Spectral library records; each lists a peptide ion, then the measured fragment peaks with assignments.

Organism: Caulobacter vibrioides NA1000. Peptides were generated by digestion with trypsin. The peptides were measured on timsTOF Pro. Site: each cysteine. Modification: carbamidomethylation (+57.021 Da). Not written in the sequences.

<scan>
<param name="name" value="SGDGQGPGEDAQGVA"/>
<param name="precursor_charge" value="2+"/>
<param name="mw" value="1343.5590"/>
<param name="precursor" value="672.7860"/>
<x>267.102 268.129 328.125 356.197 371.150 381.635 410.132 427.153 428.137 445.173 448.717 449.138 450.672 456.170 470.183 471.224 478.180 485.169 486.161 486.701 495.700 502.190 506.700 519.710 544.227 550.219 551.628 559.724 560.272 561.198 570.229 570.714 583.235 598.243 618.238 630.246 638.249 651.236 655.267 656.256 656.279 711.241 712.293 714.294 722.280 783.363 785.313 793.337 794.354 843.378 882.331 900.338 900.403 912.448 953.354 971.365 988.418 1081.417 1099.419 1099.429 1138.435 1156.447 1156.450 4027.865</x>
<int>5 5 4 4 5 4 6 7 7 32 4 8 5 7 9 5 4 11 6 4 4 28 8 6 6 11 5 4 11 9 5 10 10 18 5 4 11 4 20 13 9 5 11 4 4 6 9 6 5 6 9 5 18 5 16 13 8 16 20 34 35 55 100 11</int>
<assignment>"" "" "" "" "" "" "" "b5-H2O" "b5-NH3" "b5" "" "" "" "" "" "" "" "b6-NH3" "" "" "" "b6" "" "" "" "" "" "" "y6" "" "" "" "" "internal PGEDAQ" "" "" "b8-H2O" "" "" "b8" "" "" "" "" "" "" "b9" "" "" "y9" "b10-H2O" "b10" "y10" "" "b11-H2O" "b11" "" "b12-H2O" "" "b12" "b13-H2O" "" "b13" ""</assignment>
</scan>
Confidence: secure, 99%